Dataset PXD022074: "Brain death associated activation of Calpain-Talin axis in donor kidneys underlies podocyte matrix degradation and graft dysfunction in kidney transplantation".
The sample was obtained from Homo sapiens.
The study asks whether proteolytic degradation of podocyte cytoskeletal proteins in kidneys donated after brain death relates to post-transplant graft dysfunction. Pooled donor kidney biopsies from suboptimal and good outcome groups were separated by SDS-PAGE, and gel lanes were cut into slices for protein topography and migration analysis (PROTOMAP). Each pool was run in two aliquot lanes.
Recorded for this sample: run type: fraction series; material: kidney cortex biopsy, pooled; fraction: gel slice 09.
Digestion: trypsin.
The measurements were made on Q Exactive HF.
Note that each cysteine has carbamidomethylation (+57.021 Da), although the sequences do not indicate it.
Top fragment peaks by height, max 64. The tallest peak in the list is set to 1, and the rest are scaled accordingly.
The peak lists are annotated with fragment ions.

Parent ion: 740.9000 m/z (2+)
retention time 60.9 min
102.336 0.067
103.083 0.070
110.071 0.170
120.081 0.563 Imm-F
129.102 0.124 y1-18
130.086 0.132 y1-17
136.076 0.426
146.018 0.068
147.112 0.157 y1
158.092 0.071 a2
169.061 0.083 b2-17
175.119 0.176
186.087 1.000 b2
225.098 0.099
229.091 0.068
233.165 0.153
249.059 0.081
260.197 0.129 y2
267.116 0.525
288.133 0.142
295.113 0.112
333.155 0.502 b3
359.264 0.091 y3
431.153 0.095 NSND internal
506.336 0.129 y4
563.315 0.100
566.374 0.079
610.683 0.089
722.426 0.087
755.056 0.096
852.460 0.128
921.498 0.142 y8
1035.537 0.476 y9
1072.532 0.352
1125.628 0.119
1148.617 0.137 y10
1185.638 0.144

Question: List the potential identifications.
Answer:
- ANFLNSNDVFVLK [high]